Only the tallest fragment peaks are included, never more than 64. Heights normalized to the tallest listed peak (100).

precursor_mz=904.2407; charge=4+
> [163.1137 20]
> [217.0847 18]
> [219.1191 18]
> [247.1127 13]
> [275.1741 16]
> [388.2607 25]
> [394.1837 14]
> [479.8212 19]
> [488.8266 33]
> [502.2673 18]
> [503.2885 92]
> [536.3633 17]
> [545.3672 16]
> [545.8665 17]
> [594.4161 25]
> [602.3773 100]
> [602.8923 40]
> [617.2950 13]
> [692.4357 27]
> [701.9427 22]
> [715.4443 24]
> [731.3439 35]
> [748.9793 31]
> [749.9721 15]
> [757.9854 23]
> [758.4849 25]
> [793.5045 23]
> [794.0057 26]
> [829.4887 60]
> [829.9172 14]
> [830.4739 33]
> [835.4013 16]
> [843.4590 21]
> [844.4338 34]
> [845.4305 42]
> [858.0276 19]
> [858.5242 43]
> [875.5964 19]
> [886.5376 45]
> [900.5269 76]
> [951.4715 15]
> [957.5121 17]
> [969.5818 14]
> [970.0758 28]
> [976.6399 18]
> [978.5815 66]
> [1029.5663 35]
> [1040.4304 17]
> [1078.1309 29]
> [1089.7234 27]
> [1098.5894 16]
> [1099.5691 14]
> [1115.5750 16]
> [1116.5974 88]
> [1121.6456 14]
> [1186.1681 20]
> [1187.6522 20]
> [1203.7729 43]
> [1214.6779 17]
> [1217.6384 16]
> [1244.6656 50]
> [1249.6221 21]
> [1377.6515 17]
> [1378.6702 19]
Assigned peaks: 275.1741 y2 +QK, 388.2607 y3 +L, 503.2885 y4 +D, 715.4443 y6 +LV, 829.4887 y7 +N, 900.5269 y8 +A, 1029.5663 y9 +E, 1116.5974 y10 +S, 1187.6522 y11 +A, 1244.6656 y12 +G, 594.4161 b5, 875.5964 b8 +PAL, 976.6399 b9 +T, 488.8266 b9++, 1089.7234 b10 +I, 545.3672 b10++, 1203.7729 b11 +N, 757.9854 b14++ +PTI, 793.5045 b15++ +A, 858.0276 b16++ +E, 886.5376 b17++ +G, 978.5815 b19++ +PS, 1098.5894 y10-H2O, 1099.5691 y10-NH3, 479.8212 b9-H2O++, 536.3633 b10-H2O++, 692.4357 b13-H2O++, 748.9793 b14-H2O++, 969.5818 b19-H2O++, 970.0758 b19-NH3++, 217.0847 int(SE), 545.8665 b10++ isotope, 758.4849 b14++ isotope, 794.0057 b15++ isotope
Matches:
  RKPVLPALTINPTIAEGPSPTSEGASEANLVDLQK [0.99]
Elemental formula: C158H265N43O53 | Precursor mass error: -0.7 ppm | Cleavages seen: 20 of 34 | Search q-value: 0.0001 | Protein match: Dual specificity mitogen-activated protein kinase kinase 2 (MAP2K2, P36507) | Residues: 5-39 | Species: Homo sapiens | Neutral mass: 3612.934 Da

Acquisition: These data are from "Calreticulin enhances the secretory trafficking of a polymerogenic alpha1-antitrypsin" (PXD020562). Sample species: Homo sapiens. The sample: strain: Huh7.5; material: hepatoma cells; treatment: transfected with eYFP-ATZ; extract: GFP-Trap pull-down of eYFP-ATZ. Proteolysis: trypsin. Note that fragmentation was by HCD.